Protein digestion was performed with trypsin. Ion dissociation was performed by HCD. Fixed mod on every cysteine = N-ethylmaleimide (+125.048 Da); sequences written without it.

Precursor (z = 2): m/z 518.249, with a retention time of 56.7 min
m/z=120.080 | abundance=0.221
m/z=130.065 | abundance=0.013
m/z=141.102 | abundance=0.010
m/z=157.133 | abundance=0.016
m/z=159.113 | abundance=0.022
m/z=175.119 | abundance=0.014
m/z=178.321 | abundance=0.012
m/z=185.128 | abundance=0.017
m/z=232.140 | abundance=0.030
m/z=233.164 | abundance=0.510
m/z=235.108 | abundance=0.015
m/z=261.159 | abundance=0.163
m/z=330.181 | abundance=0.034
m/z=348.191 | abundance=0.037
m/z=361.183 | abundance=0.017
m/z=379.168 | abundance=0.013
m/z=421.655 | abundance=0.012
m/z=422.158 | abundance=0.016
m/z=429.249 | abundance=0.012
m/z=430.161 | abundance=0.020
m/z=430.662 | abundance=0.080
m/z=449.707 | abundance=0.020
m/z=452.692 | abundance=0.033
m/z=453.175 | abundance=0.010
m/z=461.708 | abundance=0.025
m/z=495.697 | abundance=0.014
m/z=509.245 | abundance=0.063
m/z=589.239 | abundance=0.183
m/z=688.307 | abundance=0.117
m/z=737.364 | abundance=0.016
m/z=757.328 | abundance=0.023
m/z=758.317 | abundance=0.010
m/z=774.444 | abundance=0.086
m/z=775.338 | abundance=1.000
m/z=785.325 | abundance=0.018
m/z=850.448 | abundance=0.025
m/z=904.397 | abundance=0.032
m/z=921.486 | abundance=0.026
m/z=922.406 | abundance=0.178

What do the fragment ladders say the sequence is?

Precursor record: m/z 518.249 | charge 2+ | neutral mass 1034.483 Da.

Take water plus a proton (19.018) as the start and read the y series from the C-terminus:
y1 175.119: +156.101 = R
y2 232.140: +57.021 = G
y3 361.183: +129.043 = E
y4 589.239: +228.056 = C(+125.05)
y5 688.307: +99.068 = V
y6 775.338: +87.031 = S
y7 922.406: +147.068 = F
Final y -> MH+: 113.08 = L/I

Here is the b series, read from the N-terminus and starting from a proton (1.007):
b2 261.159: +260.152 = maybe F + L/I; order not shown
b3 348.191: +87.032 = S

The matched peptide reads LFSVCEGR and has a calculated mass of 1034.486 Da. These steps cannot tell L from I.

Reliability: confident
Peaks accounted for: 775.34 is y6 | 233.16 is a2 | 120.08 is imm(F) | 589.24 is y4 | 922.41 is y7 | 261.16 is b2 | 688.31 is y5 | 509.25 is prec-H2O++ | 348.19 is b3 | 330.18 is b3-H2O | 904.40 is y7-H2O | 232.14 is y2 | 461.71 is y7++ | 757.33 is y6-H2O | 361.18 is y3 | 235.11 is FS internal | 175.12 is y1 | 379.17 is y6-H2O++ | 429.25 is b4-H2O | 758.32 is y6-NH3